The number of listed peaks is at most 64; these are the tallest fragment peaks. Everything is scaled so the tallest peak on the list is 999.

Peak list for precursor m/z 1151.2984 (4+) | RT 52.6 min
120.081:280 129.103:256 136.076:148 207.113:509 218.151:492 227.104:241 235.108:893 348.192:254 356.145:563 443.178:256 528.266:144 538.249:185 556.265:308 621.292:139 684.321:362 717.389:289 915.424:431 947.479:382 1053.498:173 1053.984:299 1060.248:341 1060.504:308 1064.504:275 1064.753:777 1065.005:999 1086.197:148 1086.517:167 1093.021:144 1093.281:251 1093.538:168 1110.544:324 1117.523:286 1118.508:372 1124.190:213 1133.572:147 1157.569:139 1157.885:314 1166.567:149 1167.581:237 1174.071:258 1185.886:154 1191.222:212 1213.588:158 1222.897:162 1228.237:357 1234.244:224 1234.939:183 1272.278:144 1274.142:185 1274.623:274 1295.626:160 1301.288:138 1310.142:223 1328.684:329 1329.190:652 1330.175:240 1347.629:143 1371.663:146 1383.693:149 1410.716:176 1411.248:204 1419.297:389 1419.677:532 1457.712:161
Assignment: SFLPEESLQTTNNNDFFASLIKFEPSFQEMYTEAANKDAK (good, 90%)
Mods: none | Elemental formula: C206H305N49O69S | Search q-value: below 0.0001 | Protein match: Aspartate kinase (Celly_2410, F0RHG1) | Protein positions: 702-741 | Measured neutral mass: 4601.164 Da
Assigned peaks: 120.081 = immonium F, 129.103 = y_1-H2O, 136.076 = immonium Y, 207.113 = a_2, 218.151 = y_2, 235.108 = b_2, 348.192 = b_3, 356.145 = int. PEE, 443.178 = int. PEES, 556.265 = int. PEESL, 621.292 = y_11^2+, 684.321 = int. PEESLQ, 717.389 = y_7, 915.424 = y_16^2+, 947.479 = y_9, 1064.504 = y_37^4+, 1064.753 = y_37^4+ isotope, 1065.005 = y_37^4+ 2nd isotope, 1110.544 = y_10, 1117.523 = y_19^2+, 1174.071 = y_20^2+, 1191.222 = y_31^3+, 1274.142 = y_22^2+, 1347.629 = b_12

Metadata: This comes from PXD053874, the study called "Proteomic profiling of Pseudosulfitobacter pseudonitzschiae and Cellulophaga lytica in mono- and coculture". The study's record names Cellulophaga lytica and Pseudosulfitobacter pseudonitzschiae. The sample: material: cells from agar colonies; medium: RMAR agar (1.2% agar). Proteolytic enzyme: trypsin. The mass spectrometer used was Orbitrap Exploris 480, with HCD as the fragmentation method.